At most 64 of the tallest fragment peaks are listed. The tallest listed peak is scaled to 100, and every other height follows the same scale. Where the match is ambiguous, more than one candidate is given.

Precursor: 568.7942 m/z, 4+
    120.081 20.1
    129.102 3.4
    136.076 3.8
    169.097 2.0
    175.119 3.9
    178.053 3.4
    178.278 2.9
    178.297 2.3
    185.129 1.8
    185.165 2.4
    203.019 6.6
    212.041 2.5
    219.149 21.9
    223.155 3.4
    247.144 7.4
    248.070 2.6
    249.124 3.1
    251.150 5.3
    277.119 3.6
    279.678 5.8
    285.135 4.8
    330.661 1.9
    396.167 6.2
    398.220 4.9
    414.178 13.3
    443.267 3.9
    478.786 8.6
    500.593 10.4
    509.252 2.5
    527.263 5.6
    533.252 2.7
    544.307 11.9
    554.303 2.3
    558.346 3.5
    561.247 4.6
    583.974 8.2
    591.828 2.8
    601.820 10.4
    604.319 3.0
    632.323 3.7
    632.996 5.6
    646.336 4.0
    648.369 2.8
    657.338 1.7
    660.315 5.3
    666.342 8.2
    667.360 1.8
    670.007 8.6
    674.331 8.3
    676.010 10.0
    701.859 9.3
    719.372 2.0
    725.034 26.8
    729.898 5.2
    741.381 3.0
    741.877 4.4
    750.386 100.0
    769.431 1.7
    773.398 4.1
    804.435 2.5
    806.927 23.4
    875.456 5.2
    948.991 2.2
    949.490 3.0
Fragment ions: 175.119: y1 +R | 558.346: y4 +RLN | 279.678: y4²⁺ | 443.267: y7²⁺ +VID | 478.786: y8²⁺ +A | 544.307: y9²⁺ +M | 601.820: y10²⁺ +D | 666.342: y11²⁺ +E | 701.859: y12²⁺ +A | 750.386: y13²⁺ +P | 500.593: y13³⁺ | 806.927: y14²⁺ +L | 875.456: y15²⁺ +H | 583.974: y15³⁺ | 948.991: y16²⁺ +F | 632.996: y16³⁺ | 676.010: y17³⁺ +E | 725.034: y18³⁺ +F | 247.144: b2 +VF | 660.315: b5 +EFH | 330.661: b5²⁺ | 773.398: b6 +L | 769.431: y6-NH3 | 657.338: y11-H2O²⁺ | 741.381: y13-H2O²⁺ | 741.877: y13-NH3²⁺ | 219.149: a2 | 632.323: a5 | 169.097: int. PA | 223.155: int. HL-CO | 249.124: int. FE-CO | 251.150: int. HL | 277.119: int. FE | 285.135: int. FH | 396.167: int. EFH-H2O | 398.220: int. FHL | 414.178: int. EFH | 527.263: int. EFHL | 561.247: int. FEFH | 120.081: immonium F | 949.490: y16²⁺ iso1
First choice: VFEFHLPAEDMAVIDRLNR (near certain, 99%)
Elemental formula: C102H158N28O29S
Calculated monoisotopic mass: 2271.1470 Da
Error: +0.3 ppm
Explained intensity: 83%
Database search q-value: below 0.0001
From protein: Aldo-keto reductase family 1, member C-like (Akr1cl, Q3UXL1)
Position in protein: 282-300
Order not fixed by the main ion series: V13-D15, R16-N18

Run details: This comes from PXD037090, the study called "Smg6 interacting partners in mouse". In terms of species, the sample is from Mus musculus. Adult mouse testis lysate in nondenaturing buffer; IP with anti-SMG6, anti-SMG7 or rabbit IgG on Dynabeads Protein G; washed; nanoLC (C18, 30 min gradient) Orbitrap MS with HCD data-dependent acquisition. Sample details: material: chromatoid body from testis; genotype: Smg6 germ-cell conditional knockout (Ngn3-Cre); extract: DDX4 immunoprecipitation (chromatoid body isolation). Enzyme: trypsin. Data were collected with HCD fragmentation on LTQ Orbitrap Elite.